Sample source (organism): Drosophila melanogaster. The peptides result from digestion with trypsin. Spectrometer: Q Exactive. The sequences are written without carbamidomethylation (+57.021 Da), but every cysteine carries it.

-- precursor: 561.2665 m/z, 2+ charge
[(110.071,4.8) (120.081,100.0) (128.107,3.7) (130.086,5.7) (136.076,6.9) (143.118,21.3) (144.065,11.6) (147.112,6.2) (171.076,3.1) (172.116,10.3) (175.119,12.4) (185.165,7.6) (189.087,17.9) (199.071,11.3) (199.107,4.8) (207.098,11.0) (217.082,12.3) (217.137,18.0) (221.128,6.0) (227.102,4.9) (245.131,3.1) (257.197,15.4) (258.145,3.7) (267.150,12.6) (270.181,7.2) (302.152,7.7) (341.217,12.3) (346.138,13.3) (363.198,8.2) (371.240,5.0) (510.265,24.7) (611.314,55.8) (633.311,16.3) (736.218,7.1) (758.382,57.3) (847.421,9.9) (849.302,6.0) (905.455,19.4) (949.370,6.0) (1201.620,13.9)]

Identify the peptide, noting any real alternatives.
1. DTFFTFSTR (almost certain)

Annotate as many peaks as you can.
F immonium = 120.081; y1 = 175.119; a2 = 189.087; b2-H2O = 199.071; b2 = 217.082; b3-H2O = 346.138; y3 = 363.198; y4 = 510.265; y5 = 611.314; y6 = 758.382; y7 = 905.455

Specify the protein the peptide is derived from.
FI23145p1 (CG13991-RA, V5P011), residues 1196 to 1204; it is shared, with other genes numbering 2.